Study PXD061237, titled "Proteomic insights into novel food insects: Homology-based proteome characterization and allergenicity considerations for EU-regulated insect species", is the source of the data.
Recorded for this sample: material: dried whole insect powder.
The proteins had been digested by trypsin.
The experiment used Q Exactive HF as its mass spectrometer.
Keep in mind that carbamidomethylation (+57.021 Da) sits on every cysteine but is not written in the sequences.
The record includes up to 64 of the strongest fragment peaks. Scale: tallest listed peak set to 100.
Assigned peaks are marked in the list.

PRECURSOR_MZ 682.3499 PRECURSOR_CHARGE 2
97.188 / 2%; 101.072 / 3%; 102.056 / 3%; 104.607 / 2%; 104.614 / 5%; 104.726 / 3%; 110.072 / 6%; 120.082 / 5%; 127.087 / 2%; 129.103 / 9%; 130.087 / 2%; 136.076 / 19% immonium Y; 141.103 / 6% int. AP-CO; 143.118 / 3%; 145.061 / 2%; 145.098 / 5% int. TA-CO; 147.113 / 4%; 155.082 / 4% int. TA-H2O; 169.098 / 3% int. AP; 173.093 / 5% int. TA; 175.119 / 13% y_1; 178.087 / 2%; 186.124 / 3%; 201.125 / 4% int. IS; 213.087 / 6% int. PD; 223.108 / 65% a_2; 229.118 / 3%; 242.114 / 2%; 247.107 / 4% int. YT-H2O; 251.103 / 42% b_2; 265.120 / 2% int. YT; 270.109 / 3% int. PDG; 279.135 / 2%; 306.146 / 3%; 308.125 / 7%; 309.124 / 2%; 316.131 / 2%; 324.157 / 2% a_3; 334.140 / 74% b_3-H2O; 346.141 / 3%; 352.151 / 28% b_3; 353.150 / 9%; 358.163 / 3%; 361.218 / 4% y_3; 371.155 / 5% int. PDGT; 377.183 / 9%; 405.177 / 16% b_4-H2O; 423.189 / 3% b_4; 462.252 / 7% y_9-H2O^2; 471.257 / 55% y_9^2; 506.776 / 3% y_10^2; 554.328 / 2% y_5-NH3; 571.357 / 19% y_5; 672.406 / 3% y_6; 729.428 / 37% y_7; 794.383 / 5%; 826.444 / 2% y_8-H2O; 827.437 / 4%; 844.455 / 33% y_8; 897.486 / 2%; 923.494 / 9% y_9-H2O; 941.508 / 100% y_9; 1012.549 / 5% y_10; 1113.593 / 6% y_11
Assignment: SYTAPDGTPISVR (very strong)
Molecular formula: C59H94N16O21
Error: +5.4 ppm
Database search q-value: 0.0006
Source protein: Endocuticle structural glycoprotein Abd-8 (Abd-8, A0A222NT99)
Protein positions: 86-98